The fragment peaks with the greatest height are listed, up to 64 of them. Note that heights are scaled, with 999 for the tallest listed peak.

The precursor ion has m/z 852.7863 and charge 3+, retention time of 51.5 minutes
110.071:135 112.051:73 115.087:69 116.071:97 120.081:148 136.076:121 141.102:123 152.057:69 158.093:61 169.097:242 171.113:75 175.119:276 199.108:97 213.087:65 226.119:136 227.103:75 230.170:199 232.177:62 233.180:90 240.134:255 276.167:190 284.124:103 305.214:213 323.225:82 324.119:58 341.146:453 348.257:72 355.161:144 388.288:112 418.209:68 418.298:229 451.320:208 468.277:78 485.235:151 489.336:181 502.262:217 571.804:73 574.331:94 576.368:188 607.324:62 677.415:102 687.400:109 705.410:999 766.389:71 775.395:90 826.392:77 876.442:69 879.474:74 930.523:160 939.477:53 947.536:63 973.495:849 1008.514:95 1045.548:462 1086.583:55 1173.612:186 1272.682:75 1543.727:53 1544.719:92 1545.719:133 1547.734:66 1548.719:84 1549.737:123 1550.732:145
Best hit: [TMTpro]-LASEPQDPAAVSLPTSSVPETR - secure, 99%
Formula: C104[13C]7H183N27[15N]2O39
Precursor error: -1.3 ppm
Share of listed intensity explained: 68%
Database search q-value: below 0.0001
Ion assignments: internal PA-CO 141.10, y1-NH3 158.09, internal PA 169.10, internal AV 171.11, y1 175.12, internal PT 199.11, internal DP 213.09, internal PQ 226.12, internal EP 227.10, internal PAA 240.13, y2 276.17, internal DPA 284.12, intact tag 305.21, internal PQD 341.15, internal EPQ 355.16, b1 418.30, y4-NH3 485.24, b2 489.34, y4 502.26, b3 576.37, a4 677.42, b4-H2O 687.40, b4 705.41, y7 775.40, y8 876.44, b6 930.52, y9 973.50, b7 1045.55, y10 1086.58, y11 1173.61, y12 1272.68

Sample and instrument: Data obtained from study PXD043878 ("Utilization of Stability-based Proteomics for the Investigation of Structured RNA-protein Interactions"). Sampled organism(s): Homo sapiens. Experimental condition: strain: LNCaP; material: nuclear lysate. The peptides come from proteins digested with trypsin. Instrument and fragmentation method: Orbitrap Exploris 480, HCD.